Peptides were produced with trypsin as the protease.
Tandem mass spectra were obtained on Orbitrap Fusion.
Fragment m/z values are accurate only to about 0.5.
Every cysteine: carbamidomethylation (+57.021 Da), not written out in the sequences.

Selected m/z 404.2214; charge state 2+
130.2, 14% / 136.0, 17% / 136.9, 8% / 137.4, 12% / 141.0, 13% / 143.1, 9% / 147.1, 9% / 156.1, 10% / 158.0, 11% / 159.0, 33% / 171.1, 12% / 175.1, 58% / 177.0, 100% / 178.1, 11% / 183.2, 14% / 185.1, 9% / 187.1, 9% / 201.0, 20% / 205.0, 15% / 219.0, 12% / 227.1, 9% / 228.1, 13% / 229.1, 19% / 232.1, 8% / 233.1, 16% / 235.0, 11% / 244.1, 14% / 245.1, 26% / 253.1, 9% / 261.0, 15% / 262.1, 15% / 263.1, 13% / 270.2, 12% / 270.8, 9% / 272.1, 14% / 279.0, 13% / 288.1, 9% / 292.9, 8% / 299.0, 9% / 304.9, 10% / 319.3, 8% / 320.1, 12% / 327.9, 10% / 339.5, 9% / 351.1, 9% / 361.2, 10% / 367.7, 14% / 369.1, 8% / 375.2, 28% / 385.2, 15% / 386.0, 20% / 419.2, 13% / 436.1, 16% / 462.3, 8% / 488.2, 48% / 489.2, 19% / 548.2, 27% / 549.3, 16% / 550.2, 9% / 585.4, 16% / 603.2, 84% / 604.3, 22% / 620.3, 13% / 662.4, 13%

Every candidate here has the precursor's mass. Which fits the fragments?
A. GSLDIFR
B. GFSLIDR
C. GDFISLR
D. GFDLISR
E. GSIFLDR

(D)

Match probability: 98%
Fragment ions:
a2: 177.0
y5: 603.2
y1: 175.1
y4: 488.2
y3: 375.2
y2-17 or y4^2: 245.1
y5 iso1: 604.3
y4 iso1: 489.2
y2: 262.1
b2: 205.0
y2-18: 244.1
b3: 320.1
y1-17: 158.0
b2-18: 187.1